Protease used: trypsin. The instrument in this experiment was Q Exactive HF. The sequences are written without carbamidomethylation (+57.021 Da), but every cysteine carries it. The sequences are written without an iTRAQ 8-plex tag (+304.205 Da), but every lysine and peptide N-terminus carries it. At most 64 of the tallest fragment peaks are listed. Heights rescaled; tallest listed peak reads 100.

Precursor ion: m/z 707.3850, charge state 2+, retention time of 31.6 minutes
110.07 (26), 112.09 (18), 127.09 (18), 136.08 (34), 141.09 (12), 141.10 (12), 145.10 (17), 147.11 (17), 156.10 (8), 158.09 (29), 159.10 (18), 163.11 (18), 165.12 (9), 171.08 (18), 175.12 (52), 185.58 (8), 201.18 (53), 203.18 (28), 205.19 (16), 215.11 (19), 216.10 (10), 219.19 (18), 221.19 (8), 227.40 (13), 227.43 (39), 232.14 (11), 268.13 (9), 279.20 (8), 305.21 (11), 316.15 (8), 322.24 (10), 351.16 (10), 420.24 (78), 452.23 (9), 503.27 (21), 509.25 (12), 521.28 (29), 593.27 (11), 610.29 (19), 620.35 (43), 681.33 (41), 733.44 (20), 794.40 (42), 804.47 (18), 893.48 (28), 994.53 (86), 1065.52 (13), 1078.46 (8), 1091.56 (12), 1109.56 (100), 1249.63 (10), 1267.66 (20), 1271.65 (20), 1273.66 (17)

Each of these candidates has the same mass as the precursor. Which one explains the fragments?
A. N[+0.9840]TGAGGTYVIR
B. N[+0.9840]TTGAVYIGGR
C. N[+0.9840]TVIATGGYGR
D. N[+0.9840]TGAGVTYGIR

C, which is N[+0.9840]TVIATGGYGR. Matches (b and y ions) = 5 for A, 6 for B, 14 for C and 5 for D.

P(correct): 0.99
Fragment annotation:
112.09 R-NH3 immonium
136.08 Y immonium
158.09 y1-NH3
175.12 y1
215.11 y2-NH3
216.10 int. TGG
232.14 y2
305.21 intact tag
420.24 b1
452.23 y4
503.27 b2-H2O
509.25 y5
521.28 b2
593.27 y6-NH3
610.29 y6
620.35 b3
681.33 y7
733.44 b4
794.40 y8
804.47 b5
893.48 y9
994.53 y10